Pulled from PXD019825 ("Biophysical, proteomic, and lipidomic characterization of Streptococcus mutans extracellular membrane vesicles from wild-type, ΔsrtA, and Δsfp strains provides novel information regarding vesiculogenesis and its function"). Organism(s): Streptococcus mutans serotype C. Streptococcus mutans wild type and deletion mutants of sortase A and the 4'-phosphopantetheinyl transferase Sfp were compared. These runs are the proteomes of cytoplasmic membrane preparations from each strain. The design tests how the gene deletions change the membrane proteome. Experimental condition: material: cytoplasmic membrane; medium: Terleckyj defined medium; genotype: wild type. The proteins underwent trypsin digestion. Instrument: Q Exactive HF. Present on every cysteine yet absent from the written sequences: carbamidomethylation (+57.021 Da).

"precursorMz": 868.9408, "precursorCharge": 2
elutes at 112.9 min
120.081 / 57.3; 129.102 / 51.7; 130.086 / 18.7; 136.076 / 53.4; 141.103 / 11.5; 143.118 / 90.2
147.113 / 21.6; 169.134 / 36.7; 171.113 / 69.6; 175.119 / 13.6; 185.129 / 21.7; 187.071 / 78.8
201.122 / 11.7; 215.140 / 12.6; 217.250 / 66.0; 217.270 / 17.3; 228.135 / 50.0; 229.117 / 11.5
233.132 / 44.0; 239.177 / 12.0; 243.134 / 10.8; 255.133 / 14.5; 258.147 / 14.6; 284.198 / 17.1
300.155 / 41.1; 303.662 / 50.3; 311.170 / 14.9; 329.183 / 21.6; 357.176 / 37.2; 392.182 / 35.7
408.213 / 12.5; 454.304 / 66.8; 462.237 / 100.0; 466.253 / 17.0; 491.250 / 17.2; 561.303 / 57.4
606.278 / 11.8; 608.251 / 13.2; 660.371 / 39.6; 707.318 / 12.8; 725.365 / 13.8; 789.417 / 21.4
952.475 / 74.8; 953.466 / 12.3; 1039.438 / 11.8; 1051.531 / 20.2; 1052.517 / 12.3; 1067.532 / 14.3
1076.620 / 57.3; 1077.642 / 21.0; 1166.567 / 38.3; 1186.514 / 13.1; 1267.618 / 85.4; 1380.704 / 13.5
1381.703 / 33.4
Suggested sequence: GLGELTDVYEVVWEK [very high]
Modified residues: none; Mass error: +0.1 ppm; Bond coverage: 11 of 14; Organism: Streptococcus mutans; Residues the ladder does not order: G1-L2, D7-V8, W13-E14
Assigned peaks: 147.113 (y1) | 462.237 (y3) | 561.303 (y4) | 660.371 (y5) | 789.417 (y6) | 952.475 (y7) | 1166.567 (y9) | 1267.618 (y10) | 1380.704 (y11) | 171.113 (b2) | 228.135 (b3) | 357.176 (b4) | 129.102 (y1-H2O) | 130.086 (y1-NH3) | 258.147 (y2-H2O) | 143.118 (a2) | 329.183 (a4) | 187.071 (int(GE)) | 201.122 (int(EV-CO)) | 215.140 (int(LT)) | 229.117 (int(EV)) | 243.134 (int(EL)) | 300.155 (int(LGE)) | 392.182 (int(VYE)) | 491.250 (int(VYEV)) | 136.076 (immonium Y)